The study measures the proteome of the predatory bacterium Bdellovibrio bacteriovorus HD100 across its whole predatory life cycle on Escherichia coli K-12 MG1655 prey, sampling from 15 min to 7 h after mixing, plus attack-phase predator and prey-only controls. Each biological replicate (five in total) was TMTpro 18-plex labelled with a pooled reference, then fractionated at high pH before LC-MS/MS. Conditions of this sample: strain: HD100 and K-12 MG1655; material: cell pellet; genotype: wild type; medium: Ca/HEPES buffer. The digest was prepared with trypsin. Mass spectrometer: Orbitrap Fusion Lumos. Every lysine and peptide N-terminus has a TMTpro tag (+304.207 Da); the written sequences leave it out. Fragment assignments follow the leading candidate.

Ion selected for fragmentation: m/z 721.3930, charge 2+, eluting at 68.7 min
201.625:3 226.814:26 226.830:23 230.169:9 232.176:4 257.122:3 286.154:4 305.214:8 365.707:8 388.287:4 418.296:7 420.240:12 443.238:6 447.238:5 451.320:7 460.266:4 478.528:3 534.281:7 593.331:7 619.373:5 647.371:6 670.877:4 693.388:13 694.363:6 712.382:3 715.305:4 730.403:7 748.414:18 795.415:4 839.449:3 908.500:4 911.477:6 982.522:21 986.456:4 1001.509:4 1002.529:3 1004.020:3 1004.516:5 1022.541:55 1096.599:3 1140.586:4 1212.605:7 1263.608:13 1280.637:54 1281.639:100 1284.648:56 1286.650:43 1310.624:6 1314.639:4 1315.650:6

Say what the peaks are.
460.27 is y(3), 694.36 is y(5), 795.42 is y(6), 908.50 is y(7), 1022.54 is y(8), 420.24 is b(1), 534.28 is b(2), 647.37 is b(3), 748.41 is b(4), 911.48 is b(5), 982.52 is b(6), 443.24 is y(3)-NH3, 730.40 is b(4)-H2O, 619.37 is a(3), 712.38 is precursor-H2O++, 305.21 is cleaved tag

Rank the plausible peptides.
- DNLTYAWVR (prob. 99%)

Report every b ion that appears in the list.
b1, b2, b3, b4, b5 and b6.

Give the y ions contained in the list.
y3, y5, y6, y7 and y8.

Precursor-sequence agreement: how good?
m/z calculated: 721.3916. Resulting error: +2.0 ppm.

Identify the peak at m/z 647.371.
It is b(3) at m/z 647.371: the first 3 residues (DNL), charge 1+.